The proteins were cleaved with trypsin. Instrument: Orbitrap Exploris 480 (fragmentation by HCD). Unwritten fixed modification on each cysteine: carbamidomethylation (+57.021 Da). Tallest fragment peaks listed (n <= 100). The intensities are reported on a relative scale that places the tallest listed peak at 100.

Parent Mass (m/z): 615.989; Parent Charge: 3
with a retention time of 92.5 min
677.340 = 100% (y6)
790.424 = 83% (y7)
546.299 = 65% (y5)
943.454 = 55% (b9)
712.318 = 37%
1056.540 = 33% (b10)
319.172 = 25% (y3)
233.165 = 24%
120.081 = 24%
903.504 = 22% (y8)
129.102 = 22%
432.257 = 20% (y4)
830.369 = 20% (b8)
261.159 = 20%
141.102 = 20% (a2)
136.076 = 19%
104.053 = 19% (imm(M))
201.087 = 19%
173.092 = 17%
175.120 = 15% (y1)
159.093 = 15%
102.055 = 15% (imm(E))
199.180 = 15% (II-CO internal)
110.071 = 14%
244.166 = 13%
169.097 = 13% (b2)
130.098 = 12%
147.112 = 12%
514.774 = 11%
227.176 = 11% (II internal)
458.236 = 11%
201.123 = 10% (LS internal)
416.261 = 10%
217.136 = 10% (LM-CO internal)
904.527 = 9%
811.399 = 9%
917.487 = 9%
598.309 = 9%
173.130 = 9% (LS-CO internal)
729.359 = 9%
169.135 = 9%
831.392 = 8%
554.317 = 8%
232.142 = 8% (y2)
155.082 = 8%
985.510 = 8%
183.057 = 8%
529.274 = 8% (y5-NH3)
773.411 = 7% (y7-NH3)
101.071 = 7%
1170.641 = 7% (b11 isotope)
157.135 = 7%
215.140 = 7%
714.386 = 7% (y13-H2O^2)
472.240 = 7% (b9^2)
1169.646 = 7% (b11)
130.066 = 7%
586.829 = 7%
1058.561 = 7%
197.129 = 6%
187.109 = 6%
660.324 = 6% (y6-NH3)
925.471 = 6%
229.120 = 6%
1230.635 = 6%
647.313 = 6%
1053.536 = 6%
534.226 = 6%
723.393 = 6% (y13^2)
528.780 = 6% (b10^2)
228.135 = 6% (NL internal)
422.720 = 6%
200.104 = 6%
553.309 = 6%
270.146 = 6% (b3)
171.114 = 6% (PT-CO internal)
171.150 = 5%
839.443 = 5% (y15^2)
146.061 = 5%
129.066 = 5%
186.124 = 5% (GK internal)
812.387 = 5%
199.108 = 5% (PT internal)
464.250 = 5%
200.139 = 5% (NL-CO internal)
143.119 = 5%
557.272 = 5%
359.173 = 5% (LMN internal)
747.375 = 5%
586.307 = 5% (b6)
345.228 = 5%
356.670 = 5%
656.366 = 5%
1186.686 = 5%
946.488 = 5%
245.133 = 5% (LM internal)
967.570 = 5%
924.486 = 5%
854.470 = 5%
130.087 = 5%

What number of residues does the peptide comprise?
Residues: 17.

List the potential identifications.
* APTMGKDEIILMNLSGR - 99%

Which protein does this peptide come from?
Tryptophan synthase beta chain (trpB, Q1MND6, Rhizobium johnstonii), residues 374 to 390 (not unique: other genes encoding it, 1).

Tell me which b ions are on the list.
b2, b3, b6, b8, b9, b10 and b11.

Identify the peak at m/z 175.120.
The m/z 175.120 peak is y1, meaning the last residue (R), charge 1+.

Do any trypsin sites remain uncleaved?
The number of missed sites is 1: after K6.